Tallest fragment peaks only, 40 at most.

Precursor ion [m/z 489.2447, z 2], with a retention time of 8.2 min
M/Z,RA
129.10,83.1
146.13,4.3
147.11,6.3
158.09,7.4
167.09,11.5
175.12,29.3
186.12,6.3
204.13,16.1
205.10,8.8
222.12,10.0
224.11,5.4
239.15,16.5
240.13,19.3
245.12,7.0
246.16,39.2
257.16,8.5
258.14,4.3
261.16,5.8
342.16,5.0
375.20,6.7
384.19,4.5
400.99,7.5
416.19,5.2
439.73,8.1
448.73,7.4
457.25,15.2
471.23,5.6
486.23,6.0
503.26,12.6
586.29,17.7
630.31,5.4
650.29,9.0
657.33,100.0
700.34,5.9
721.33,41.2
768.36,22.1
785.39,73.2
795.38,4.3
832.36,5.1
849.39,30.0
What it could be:
#1 KQAM[Oxidation]QEAR (confident, 99%)
Molecular formula: C38H68N14O14S
Matched intensity: 64%
Source protein: Single-pass membrane and coiled-coil domain-containing protein 4 (SMCO4, Q9NRQ5)
Location: 20-27
Fragment assignments: y1-NH3 (158.09), y1 (175.12), b2-H2O (239.15), b2-NH3 (240.13), y2 (246.16), b2 (257.16), y3 (375.20), y7-H2O(2+) (416.19), precursor-CH4SO(2+) (457.25), y4-NH3 (486.23), y4 (503.26), y5-CH4SO (586.29), y5 (650.29), y6-CH4SO (657.33), y6 (721.33), y7-CH4SO (785.39), y7-NH3 (832.36), y7 (849.39)

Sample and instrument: Sample organism: Homo sapiens. Experimental condition: clinical group: histologically normal; time: adult; material: liver; extract: SDS-PAGE gel protein fractionation; method: gel fractionation, LTQ Orbitrap Elite; fraction: 21. Proteins were digested with trypsin. The spectra were recorded with HCD fragmentation.